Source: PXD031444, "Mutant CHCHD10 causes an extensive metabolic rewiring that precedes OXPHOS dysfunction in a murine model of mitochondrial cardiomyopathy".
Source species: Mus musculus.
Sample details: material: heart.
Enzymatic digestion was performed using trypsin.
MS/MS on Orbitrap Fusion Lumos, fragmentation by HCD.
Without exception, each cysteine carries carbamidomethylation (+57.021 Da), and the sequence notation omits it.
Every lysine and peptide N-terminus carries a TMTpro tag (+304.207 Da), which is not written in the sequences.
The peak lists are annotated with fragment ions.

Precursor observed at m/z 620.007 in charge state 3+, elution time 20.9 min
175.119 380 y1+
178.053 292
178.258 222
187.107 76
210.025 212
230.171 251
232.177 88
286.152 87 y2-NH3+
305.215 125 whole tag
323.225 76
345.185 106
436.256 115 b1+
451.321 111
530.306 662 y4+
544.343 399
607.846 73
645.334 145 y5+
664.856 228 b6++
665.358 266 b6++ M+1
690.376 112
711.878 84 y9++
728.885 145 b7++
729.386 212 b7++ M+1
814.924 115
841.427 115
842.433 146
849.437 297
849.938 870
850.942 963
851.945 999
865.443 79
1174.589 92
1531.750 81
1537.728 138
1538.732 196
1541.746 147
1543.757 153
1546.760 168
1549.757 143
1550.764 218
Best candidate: MSEKEDQVQR (confident)
Theoretical neutral mass: 1856.9911 Da
Backbone bonds with an ion: 5 of 9
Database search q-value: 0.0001
From protein: Beta-taxilin (Txlnb, Q8VBT1)
Protein positions: 466-475
Taxon: Mus musculus
Order not shown by the fragments: S2-E5, V8-Q9